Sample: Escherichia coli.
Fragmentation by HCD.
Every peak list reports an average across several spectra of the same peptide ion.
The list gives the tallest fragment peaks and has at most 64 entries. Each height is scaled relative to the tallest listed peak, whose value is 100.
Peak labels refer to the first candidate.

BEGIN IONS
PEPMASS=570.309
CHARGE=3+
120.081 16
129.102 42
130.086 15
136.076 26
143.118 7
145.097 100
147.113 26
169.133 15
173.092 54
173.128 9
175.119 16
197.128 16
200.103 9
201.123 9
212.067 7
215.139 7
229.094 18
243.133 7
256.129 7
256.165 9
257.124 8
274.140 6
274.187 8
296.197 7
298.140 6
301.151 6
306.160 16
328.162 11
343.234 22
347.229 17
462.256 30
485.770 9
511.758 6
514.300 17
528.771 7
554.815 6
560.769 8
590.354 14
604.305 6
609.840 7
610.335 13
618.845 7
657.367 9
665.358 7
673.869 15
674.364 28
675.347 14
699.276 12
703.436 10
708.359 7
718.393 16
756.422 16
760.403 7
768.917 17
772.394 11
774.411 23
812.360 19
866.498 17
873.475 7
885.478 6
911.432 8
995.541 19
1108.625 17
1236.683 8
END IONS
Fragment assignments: {"y_1+": 147.11, "y_3+": 347.23, "y_4+": 462.26, "y_5+": 590.35, "y_6+": 703.44, "y_7+": 866.50, "y_8+": 995.54, "y_9+": 1108.63, "y_9++": 554.82, "y_10+": 1236.68, "y_10++": 618.85, "y_12++": 718.39, "y_13++": 768.92, "b_2+": 173.09, "b_3+": 274.14, "y_1-H2O+": 129.10, "y_1-NH3+": 130.09, "y_10-H2O++": 609.84, "y_10-NH3++": 610.34, "y_11-H2O++": 673.87, "y_11-NH3++": 674.36, "y_13-NH3++": 760.40, "b_3-H2O+": 256.13, "a_2+": 145.10, "int. SI-CO": 173.13, "int. AQ": 200.10, "int. SI": 201.12, "int. LE-CO": 215.14, "int. LE": 243.13, "int. QQ": 257.12, "int. TAQ": 301.15, "int. AQQ": 328.16, "imm. Y": 136.08}
Possible identities:
1. TATAQQLEYLKN[Deamidated]SIK, very high, 99%
Mods: deamidation on N12
Chemical formula: C75H125N19O26
Theoretical neutral mass: 1707.9043 Da
Share of listed intensity explained: 62%
Taxon: Escherichia coli
Residues whose order the peaks leave open: T1-A2, A4-Q5, S13-I14